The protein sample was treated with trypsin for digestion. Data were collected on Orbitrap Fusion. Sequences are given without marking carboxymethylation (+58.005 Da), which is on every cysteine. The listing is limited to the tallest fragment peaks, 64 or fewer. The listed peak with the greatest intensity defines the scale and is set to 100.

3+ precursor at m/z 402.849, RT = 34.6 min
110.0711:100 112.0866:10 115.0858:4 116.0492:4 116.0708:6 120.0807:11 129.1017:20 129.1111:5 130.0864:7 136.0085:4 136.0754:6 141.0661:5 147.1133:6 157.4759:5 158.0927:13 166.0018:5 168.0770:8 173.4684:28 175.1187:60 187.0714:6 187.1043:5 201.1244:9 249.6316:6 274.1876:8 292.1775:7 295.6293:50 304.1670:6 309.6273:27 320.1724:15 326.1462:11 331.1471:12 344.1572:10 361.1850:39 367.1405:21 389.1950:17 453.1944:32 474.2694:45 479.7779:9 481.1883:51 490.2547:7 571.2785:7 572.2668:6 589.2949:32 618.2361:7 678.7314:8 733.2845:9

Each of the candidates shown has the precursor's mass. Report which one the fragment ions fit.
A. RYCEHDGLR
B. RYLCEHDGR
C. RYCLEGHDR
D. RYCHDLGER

D, RYCHDLGER. b and y ions matched: 3 for A, 2 for B, 3 for C and 10 for D.

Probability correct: 99%
Fragment ions: 110.0711 Imm-H | 112.0866 Imm-R-NH3 | 129.1111 a1 | 136.0754 Imm-Y | 158.0927 y1-NH3 | 175.1187 y1 | 187.0714 internal GE | 292.1775 a2 | 304.1670 y2 | 309.6273 b4^2+ | 320.1724 b2 | 344.1572 y3-NH3 | 361.1850 y3 | 367.1405 b5^2+ | 453.1944 a3 | 474.2694 y4 | 481.1883 b3 | 571.2785 y5-H2O | 572.2668 y5-NH3 | 589.2949 y5 | 733.2845 b5